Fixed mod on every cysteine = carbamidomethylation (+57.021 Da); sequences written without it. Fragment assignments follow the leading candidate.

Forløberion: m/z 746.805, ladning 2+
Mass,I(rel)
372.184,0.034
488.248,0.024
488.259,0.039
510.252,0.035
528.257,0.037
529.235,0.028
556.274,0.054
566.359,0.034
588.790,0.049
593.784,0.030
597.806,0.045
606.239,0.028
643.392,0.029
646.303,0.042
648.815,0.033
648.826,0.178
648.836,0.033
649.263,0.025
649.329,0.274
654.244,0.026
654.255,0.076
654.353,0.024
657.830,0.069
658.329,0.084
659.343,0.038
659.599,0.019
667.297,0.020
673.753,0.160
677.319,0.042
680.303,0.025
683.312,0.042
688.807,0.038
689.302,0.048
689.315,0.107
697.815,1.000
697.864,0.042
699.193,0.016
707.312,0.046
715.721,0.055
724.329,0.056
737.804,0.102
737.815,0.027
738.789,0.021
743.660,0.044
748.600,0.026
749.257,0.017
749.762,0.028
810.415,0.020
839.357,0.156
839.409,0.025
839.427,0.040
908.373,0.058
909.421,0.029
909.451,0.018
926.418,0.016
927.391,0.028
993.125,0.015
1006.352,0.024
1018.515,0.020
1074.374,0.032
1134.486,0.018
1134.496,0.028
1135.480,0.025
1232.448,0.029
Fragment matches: 697.815 [p-98^2]; 673.753 [b10^2]; 839.357 [b6]; 737.804 [p-18^2]; 654.255 [y5]; 908.373 [b7-98]; 724.329 [b5]; 556.274 [y5-98]; 707.312 [b5-17]; 372.184 [y3-18]; 1074.374 [y8-18]; 1232.448 [b9]; 1135.480 [b9-98 M+1]; 1006.352 [b7]; 1134.486 [b9-98]
Ranking:
1. MLRRS[+79.9663]DS[+79.9663]PENK (secure)
PTMs: phosphorylation on S5 and phosphorylation on S7
Elemental formula: C53H95N19O25P2S
Calculated monoisotopic mass: 1491.5942 Da
Explained intensity: 48%
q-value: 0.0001
From protein: WW domain-containing adapter protein with coiled-coil (WAC, Q9BTA9)
Position in protein: 58-68
Organism: Homo sapiens
Measured neutral mass: 1491.595 Da
Order not fixed by the main ion series: M1-S5, P8-E9

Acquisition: Sample organism: Homo sapiens. Recorded for this sample: strain: HEK293T; material: cell lysate; extract: TiO2 phosphopeptide enrichment. enzyme=trypsin.